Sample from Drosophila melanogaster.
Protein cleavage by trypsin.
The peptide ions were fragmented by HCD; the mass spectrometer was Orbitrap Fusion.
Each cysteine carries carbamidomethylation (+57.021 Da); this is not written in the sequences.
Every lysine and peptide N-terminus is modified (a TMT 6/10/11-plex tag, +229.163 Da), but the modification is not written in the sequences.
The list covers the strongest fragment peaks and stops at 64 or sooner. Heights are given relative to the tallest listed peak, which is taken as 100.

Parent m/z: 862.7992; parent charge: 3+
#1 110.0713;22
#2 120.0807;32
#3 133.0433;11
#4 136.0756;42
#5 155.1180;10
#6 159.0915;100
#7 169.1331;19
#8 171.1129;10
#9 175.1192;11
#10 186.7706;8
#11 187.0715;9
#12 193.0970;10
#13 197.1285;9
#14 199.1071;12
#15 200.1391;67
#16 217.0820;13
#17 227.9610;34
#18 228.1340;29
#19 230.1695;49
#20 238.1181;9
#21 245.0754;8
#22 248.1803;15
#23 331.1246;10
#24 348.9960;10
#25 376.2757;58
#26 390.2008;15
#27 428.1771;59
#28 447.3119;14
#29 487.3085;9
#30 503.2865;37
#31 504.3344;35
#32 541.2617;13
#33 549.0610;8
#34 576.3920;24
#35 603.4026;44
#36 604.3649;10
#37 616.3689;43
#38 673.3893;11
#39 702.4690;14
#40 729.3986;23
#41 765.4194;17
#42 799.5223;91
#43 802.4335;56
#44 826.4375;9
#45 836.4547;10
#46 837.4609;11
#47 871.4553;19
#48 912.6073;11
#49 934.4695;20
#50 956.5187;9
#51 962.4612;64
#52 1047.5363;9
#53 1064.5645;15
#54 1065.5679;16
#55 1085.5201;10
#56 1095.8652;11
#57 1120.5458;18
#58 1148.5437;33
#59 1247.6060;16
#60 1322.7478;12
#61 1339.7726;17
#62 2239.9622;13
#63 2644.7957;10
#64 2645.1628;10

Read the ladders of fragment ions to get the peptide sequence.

Neutral mass 2585.376 Da (precursor m/z 862.7992, 3+).

The y series goes from the C-terminus, and its starting value is water plus a proton (19.018):
y1 376.2757: +357.2579 = K(+229.16)
y2 504.3344: +128.0587 = Q
y3 603.4026: +99.0682 = V
y4 702.4690: +99.0664 = V
y5 799.5223: +97.0533 = P
y6 912.6073: +113.0850 = L/I
y? 1339.7726: +427.1653 = a gap of unknown composition
Last y -> MH+ (whole peptide): 1246.61 = a gap of unknown composition

b series, read from the N-terminus, beginning at a proton (1.007):
b1 390.2008: +389.1935 = C(+57.02) with the terminal +229.16
b2 503.2865: +113.0857 = L/I
b3 616.3689: +113.0824 = L/I
b4 673.3893: +57.0204 = G
b5 802.4335: +129.0442 = E
b6 962.4612: +160.0277 = C(+57.02)
b7 1148.5437: +186.0825 = W
b8 1247.6060: +99.0623 = V

So far the sequence reads CLLGECWV<427.1653>LPVVQK, with masses in place of the unread parts. Any L could be I.

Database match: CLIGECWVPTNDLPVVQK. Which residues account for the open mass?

Gap 427.1653 -> PTND (427.170)
Whole peptide: calculated 2585.375 Da, measured 2585.376.

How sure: very high
Assignments: 159.0915 -> imm. W, 799.5223 -> y5, 200.1391 -> internal VQ-CO, 962.4612 -> b6, 428.1771 -> internal PTND, 376.2757 -> y1, 802.4335 -> b5, 230.1695 -> whole tag, 603.4026 -> y3, 616.3689 -> b3, 503.2865 -> b2, 504.3344 -> y2, 1148.5437 -> b7, 228.1340 -> internal VQ, 934.4695 -> a6, 169.1331 -> internal VP-CO, 1120.5458 -> a7, 1339.7726 -> y10, 1247.6060 -> b8, 390.2008 -> b1, 702.4690 -> y4, 541.2617 -> internal PTNDL, 199.1071 -> internal PT, 1322.7478 -> y10-NH3, 133.0433 -> imm. C(cam), 912.6073 -> y6, 673.3893 -> b4, 331.1246 -> internal TND, 171.1129 -> internal IG, 187.0715 -> internal GE, 487.3085 -> y2-NH3, 197.1285 -> internal VP